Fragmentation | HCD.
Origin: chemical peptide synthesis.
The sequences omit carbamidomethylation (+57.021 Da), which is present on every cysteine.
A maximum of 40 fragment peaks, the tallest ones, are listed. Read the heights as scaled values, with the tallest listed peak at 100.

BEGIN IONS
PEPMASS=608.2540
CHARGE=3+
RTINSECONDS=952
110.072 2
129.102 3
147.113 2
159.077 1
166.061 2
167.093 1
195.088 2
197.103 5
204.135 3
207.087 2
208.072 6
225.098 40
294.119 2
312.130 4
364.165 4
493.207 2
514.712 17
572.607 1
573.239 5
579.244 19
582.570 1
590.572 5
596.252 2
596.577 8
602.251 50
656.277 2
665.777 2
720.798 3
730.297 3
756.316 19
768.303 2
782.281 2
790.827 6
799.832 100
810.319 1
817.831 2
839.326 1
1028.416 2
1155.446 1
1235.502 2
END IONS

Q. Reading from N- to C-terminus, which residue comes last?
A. Lysine, written K.

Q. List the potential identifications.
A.
#1 SHSAERPFECEECGK (firm)

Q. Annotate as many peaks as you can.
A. 110.072 [imm. H], 129.102 [y1-18], 147.113 [y1], 159.077 [SA internal], 197.103 [a2], 204.135 [y2], 207.087 [b2-18], 225.098 [b2], 294.119 [b3-18], 312.130 [b3], 364.165 [y3], 493.207 [y4], 579.244 [y14(3+)], 602.251 [prec-18(3+)], 656.277 [y10(2+)], 665.777 [b11(2+)], 720.798 [y11(2+)], 730.297 [b12(2+)], 756.316 [y12(2+)], 782.281 [y6], 790.827 [y13-18(2+)], 799.832 [y13(2+)], 810.319 [b13(2+)], 1155.446 [y9]